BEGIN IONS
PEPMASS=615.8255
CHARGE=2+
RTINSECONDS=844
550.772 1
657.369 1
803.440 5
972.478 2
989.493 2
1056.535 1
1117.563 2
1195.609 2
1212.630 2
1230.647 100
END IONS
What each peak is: y9-NH3++ 550.772; y5-NH3 657.369; y6 803.440; y8-NH3 972.478; y8 989.493; b9 1056.535; y9 1117.563; parent 1230.647
Possible sequences:
1. LQADEETLRR (probable, 90%)
PTMs: none
Formula: C50H87N17O19
Calculated monoisotopic mass: 1229.6364 Da
Error: +0.0 ppm
Matched intensity: 96%
Bonds covered: 4 of 9
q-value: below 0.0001
Taxon: Brucella abortus
Precursor neutral mass: 1229.636 Da

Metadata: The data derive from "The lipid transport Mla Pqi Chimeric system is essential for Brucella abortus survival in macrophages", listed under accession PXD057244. Derived from Brucella abortus. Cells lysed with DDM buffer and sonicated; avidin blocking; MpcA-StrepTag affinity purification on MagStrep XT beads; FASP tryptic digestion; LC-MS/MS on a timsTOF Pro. Sample details: material: cell lysate; extract: Strep-tag affinity pull-down of MpcA (MagStrep XT beads). The enzyme used for digestion was trypsin. The measurements were made on timsTOF Pro.